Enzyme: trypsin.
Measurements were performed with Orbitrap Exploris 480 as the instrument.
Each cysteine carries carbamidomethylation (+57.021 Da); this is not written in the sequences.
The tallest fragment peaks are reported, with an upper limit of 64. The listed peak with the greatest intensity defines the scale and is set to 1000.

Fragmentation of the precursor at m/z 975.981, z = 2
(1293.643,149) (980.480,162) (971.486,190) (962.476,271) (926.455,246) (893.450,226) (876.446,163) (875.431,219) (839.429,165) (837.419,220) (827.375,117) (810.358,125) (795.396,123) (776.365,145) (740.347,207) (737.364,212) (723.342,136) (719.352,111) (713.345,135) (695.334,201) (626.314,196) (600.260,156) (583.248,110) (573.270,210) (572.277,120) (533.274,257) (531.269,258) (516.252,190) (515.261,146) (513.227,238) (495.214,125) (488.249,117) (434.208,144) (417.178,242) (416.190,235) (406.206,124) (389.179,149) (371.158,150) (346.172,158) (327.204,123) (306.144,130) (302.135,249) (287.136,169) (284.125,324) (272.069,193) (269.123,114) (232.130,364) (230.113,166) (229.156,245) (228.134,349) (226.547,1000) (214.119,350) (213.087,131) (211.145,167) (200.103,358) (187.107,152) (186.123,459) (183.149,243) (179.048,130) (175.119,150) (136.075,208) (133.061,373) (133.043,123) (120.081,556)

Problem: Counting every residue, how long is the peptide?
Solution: 19 residues long.

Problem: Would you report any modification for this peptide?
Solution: Negative.

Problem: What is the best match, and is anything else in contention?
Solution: QASFVGFGVSPDATQLNVN [very high, 99%]

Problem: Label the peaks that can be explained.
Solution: 120.081 [immonium F], 133.061 [y1], 200.103 [b2], 214.119 [y2-H2O], 232.130 [y2], 269.123 [b3-H2O], 284.125 [int. PDA], 287.136 [b3], 306.144 [int. ASF], 327.204 [int. LNV], 346.172 [y3], 371.158 [int. SPDA], 416.190 [b4-H2O], 417.178 [b4-NH3], 434.208 [b4], 515.261 [b5-H2O], 516.252 [b5-NH3], 533.274 [b5], 572.277 [b6-H2O], 573.270 [b6-NH3], 626.314 [int. PDATQL], 719.352 [b7-H2O], 737.364 [b7], 776.365 [b8-H2O], 875.431 [b9-H2O], 893.450 [b9], 962.476 [b10-H2O], 971.486 [y9], 980.480 [b10]

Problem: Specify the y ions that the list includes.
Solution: y1, y2, y3 and y9.

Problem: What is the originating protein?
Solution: Fervidolysin (fls, Q93LQ6), residues 563 to 581.

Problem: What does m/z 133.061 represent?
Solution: m/z 133.061 corresponds to y1, i.e. the last residue (N), charge 1+.

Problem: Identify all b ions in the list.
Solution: b2, b3, b4, b5, b7, b9 and b10.